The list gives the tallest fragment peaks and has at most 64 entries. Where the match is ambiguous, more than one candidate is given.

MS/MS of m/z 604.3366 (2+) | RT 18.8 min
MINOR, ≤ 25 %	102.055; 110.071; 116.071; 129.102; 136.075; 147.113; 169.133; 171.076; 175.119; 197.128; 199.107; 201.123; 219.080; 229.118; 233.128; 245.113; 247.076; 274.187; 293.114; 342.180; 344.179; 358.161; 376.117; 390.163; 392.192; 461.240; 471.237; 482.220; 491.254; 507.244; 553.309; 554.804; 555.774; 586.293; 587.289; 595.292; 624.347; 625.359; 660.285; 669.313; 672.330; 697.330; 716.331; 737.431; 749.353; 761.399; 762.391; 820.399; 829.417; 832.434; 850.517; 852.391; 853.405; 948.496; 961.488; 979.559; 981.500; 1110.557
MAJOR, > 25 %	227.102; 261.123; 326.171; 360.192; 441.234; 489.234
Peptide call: VEELLASKYR - 90%
Calculated mass: 1206.6608 Da
Intensity explained: 14%
Bond coverage: 7 of 9
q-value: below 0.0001
From protein: Lipoate-protein ligase A-like protein (Amuc_1526, B2ULG0)
Measured neutral mass: 1206.659 Da
Ions assigned: 102.055: imm. E, 136.075: imm. Y, 175.119: y1+, 201.123: a2+, 229.118: b2+, 358.161: b3+, 553.309: y4+, 554.804: y9++, 624.347: y5+, 737.431: y6+, 850.517: y7+, 979.559: y8+

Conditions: The material is from Akkermansia muciniphila ATCC BAA-835. The sample: strain: MucT (ATCC BAA-835); material: cells; medium: basal medium; treatment: vehicle control; time: 12 h. Digestion enzyme: trypsin. Fragmentation by HCD; spectra measured on Orbitrap Exploris 480.